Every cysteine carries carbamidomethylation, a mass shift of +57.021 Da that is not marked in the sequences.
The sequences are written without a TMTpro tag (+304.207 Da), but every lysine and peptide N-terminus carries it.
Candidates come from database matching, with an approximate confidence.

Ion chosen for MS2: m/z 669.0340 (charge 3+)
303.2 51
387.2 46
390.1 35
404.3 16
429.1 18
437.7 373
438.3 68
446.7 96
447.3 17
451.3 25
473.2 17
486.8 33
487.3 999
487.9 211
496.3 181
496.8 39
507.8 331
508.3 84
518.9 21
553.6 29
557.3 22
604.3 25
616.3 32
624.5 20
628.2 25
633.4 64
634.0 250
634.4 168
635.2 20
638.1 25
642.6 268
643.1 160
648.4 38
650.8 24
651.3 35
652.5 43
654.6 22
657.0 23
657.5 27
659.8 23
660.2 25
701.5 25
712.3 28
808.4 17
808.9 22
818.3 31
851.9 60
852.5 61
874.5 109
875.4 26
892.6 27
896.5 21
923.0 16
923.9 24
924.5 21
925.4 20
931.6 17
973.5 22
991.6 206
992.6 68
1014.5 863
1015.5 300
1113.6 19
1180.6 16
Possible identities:
1. VTGASATVPVDVDVSGAR - 0.99
Mods: only the fixed ones; Molecular formula: C79[13C]7H146N22[15N]2O30; Bond coverage: 8 of 17; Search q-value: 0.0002; Protein: Maltodextrin glucosidase (KY5_1495c, A0A291Q4T6); Residues: 974-991; Protein's organism: Streptomyces formicae; Stretches of unproven order: T2-A4, S5-T7, P9-V10, D11-V12, D13-V14, G16-R18
Assignments: 303.2: y(3)+, 390.1: y(4)+, 604.3: y(6)+, 818.3: y(8)+, 1014.5: y(10)+, 507.8: y(10)++, 1113.6: y(11)+, 557.3: y(11)++, 404.3: b(1)+, 633.4: b(4)+, 892.6: b(7)+, 446.7: b(7)++, 991.6: b(8)+, 496.3: b(8)++, 701.5: b(12)++, 851.9: b(15)++, 634.4: y(13)-H2O++, 487.3: b(2)-H2O+, 874.5: b(7)-H2O+, 973.5: b(8)-H2O+, 643.1: b(11)-H2O++ or y(13)++, 875.4: b(7)-H2O+ isotope, 992.6: b(8)+ isotope, 1015.5: y(10)+ isotope

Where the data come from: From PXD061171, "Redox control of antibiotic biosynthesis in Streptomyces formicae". The sample was obtained from Streptomyces formicae. The sample: material: whole-cell biomass; medium: SFM agar; time: 5 days growth. Cleavage enzyme: trypsin. MS2 spectra: CID, acquired on Orbitrap Eclipse. The fragment scans are low resolution (about ±0.5 m/z).